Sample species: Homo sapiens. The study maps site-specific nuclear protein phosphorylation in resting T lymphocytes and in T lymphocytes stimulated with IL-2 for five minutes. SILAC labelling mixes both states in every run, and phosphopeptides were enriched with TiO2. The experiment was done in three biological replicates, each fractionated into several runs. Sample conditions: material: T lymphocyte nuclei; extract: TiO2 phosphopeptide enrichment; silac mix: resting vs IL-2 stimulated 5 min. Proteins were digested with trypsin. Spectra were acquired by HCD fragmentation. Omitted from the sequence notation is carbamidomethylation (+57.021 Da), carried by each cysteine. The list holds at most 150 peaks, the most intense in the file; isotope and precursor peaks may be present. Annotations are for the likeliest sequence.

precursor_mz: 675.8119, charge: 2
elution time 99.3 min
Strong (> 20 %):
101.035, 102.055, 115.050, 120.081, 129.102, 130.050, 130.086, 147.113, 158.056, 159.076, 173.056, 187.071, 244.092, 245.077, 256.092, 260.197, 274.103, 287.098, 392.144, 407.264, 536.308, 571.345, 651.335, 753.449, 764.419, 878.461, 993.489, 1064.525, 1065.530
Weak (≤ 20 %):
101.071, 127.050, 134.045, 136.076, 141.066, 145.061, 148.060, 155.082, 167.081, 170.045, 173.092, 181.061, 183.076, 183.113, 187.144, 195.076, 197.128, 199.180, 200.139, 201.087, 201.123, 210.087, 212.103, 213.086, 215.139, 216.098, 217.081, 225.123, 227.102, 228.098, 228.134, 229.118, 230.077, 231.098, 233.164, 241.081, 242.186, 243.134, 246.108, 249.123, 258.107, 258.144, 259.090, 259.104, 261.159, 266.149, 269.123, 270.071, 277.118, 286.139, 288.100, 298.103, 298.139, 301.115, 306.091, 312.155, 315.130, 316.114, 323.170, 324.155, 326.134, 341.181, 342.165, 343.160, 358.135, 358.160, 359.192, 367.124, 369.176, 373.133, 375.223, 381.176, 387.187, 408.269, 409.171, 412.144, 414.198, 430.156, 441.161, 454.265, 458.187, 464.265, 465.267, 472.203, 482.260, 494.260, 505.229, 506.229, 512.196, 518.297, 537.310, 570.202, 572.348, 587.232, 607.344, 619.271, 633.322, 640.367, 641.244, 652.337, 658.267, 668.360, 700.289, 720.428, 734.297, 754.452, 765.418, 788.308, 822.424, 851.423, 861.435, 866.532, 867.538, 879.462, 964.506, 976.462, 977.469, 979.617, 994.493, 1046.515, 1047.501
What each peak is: 147.113 -> y1 +K, 260.197 -> y2 +L, 407.264 -> y3 +F, 536.308 -> y4 +E, 651.335 -> y5 +D, 764.419 -> y6 +L, 878.461 -> y7 +N, 993.489 -> y8 +D, 1064.525 -> y9 +A, 101.035 -> b1 +(+43.01)-G, 158.056 -> b2 +G, 287.098 -> b3 +E, 358.135 -> b4 +A, 700.289 -> b7 +DNL, 129.102 -> y1-H2O, 130.086 -> y1-NH3, 242.186 -> y2-H2O, 518.297 -> y4-H2O, 633.322 -> y5-H2O, 861.435 -> y7-NH3, 976.462 -> y8-NH3, 1046.515 -> y9-H2O, 1047.501 -> y9-NH3, 259.104 -> a3, 258.107 -> GEA internal, 298.103 -> EAD-H2O internal, 301.115 -> ADN internal, 316.114 -> EAD internal, 343.160 -> DNL internal, 358.160 -> LDE internal, 373.133 -> GEAD internal, 392.144 -> DEF internal, 414.198 -> ADNL internal, 430.156 -> EADN internal, 458.187 -> DNLD internal, 472.203 -> NLDE internal, 505.229 -> LDEF internal, 102.055 -> E immonium, 120.081 -> F immonium, 288.100 -> b3 isotope, 408.269 -> y3 isotope, 506.229 -> LDEF internal isotope, 537.310 -> y4 isotope, 652.337 -> y5 isotope, 765.418 -> y6 isotope, 879.462 -> y7 isotope, 977.469 -> y8-NH3 isotope, 994.493 -> y8 isotope, 1065.530 -> y9 isotope
What it could be:
- (+43.01)-GGEADNLDEFLK 0.99
Modifications: carbamylation on the N-terminus
Chemical formula: C57H87N15O23
Mass error: -0.5 ppm
Protein match: Double-strand-break repair protein rad21 homolog (RAD21, O60216)
Position in protein: 407-418
Precursor neutral mass: 1349.609 Da